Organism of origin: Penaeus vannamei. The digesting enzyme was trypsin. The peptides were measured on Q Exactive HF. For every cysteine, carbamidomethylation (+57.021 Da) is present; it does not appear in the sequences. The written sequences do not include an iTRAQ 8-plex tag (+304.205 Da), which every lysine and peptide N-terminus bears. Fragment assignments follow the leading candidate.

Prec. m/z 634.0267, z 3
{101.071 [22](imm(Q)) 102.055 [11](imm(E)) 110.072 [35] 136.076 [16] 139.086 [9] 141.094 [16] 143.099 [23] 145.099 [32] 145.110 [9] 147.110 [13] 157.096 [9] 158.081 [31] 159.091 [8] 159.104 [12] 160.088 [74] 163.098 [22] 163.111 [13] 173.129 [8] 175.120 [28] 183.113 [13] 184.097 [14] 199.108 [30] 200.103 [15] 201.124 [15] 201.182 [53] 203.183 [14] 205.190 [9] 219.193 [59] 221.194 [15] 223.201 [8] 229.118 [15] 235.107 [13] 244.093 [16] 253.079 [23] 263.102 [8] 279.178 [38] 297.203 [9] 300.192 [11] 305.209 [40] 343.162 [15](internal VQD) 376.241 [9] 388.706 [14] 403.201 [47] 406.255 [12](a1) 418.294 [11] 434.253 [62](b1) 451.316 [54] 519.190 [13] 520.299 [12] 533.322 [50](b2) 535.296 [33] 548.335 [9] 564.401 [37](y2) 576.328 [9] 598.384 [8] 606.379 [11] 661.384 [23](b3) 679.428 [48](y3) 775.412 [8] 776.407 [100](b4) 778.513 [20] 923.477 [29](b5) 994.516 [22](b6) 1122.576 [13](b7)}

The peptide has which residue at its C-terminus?
L/I, leucine or isoleucine.

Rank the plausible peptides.
EVQDFAQVDKL (near certain, 99%)